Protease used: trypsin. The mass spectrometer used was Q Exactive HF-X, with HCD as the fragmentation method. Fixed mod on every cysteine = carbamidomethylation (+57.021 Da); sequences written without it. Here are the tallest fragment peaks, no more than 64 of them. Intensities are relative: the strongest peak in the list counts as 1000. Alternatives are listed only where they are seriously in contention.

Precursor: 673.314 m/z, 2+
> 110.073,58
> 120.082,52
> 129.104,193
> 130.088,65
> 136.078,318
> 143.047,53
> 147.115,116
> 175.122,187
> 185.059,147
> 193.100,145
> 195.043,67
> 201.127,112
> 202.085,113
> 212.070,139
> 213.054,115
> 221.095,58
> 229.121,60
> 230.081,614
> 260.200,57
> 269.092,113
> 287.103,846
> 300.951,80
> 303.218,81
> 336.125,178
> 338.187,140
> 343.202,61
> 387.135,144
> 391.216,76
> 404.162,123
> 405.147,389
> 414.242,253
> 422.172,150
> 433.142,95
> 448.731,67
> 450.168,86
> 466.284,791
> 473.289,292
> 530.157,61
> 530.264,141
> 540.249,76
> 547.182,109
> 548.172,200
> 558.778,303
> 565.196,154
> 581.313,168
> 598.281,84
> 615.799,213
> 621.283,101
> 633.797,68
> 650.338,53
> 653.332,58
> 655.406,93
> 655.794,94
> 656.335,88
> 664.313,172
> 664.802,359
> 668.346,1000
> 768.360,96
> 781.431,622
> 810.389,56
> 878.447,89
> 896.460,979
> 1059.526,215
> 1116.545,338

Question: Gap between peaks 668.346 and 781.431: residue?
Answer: The match is leucine or isoleucine (L/I): gap 113.085, residue mass 113.084.

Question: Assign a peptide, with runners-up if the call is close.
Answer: DNGYDISDYRK (99%)

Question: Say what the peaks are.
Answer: y1-H2O 129.104, y1-NH3 130.088, imm(Y) 136.078, y1 147.115, internal-GY-CO 193.100, internal-IS 201.127, a2 202.085, b2-H2O 212.070, b2-NH3 213.054, internal-GY 221.095, internal-DI 229.121, b2 230.081, b3-H2O 269.092, b3 287.103, y2 303.218, internal-GYD 336.125, y6++ 391.216, a4 422.172, b4-NH3 433.142, y7++ 448.731, b4 450.168, y3 466.284, y8++ 530.264, b5-H2O 547.182, b5-NH3 548.172, y9++ 558.778, b5 565.196, y4 581.313, y10++ 615.799, y5-H2O 650.338, prec-H2O++ 664.313, prec-NH3++ 664.802, y5 668.346, y6 781.431, y7-H2O 878.447, y7 896.460, y8 1059.526, y9 1116.545

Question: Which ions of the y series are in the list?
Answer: y1, y2, y3, y4, y5, y6, y7, y8, y9 and y10.

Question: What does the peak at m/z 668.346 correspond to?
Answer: For m/z 668.346, the assignment is y5: the last 5 residues (SDYRK), charge 1+.